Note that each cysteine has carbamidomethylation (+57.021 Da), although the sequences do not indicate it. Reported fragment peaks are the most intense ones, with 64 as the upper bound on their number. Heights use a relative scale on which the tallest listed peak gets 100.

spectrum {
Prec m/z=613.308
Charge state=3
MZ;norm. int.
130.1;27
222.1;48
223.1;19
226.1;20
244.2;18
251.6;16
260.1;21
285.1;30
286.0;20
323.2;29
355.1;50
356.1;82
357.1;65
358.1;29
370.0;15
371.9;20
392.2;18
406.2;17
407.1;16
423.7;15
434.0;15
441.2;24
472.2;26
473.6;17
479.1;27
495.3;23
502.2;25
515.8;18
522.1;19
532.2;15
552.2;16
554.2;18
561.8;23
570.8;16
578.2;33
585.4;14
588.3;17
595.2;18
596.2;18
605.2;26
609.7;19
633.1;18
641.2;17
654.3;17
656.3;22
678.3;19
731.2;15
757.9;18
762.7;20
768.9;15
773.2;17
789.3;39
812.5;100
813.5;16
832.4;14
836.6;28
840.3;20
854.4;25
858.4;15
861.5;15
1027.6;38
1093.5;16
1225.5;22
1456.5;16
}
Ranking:
* MKQPQPTNTPNLDEPK, firm
Calculated mass: 1836.9040 Da
Explained intensity: 27%
Bonds covered: 6 of 15
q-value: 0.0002
From protein: CAB/ELIP/HLIP-related protein (Tery_1910, Q114A9)
Organism: Trichodesmium erythraeum
Measured neutral mass: 1836.902 Da
Order taken from the database: Q3-Q5, P6-T7, N8-T9, P10-E14, P15-K16
Interpreted peaks: 130.1 (y1-NH3); 226.1 (y2-H2O); 244.2 (y2); 260.1 (b2); 356.1 (b6++ or y3-NH3); 406.2 (b7++); 585.4 (a5); 595.2 (b5-H2O); 812.5 (y7); 813.5 (y7 isotope); 854.4 (y15++); 1027.6 (y9); 1225.5 (y11)

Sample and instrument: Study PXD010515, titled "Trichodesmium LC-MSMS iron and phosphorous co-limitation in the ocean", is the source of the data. Sampled organism(s): Trichodesmium erythraeum IMS101. The peptides come from proteins digested with trypsin. Acquisition was done on Orbitrap Fusion. Fragments were measured at unit resolution, so match them within 0.5 m/z.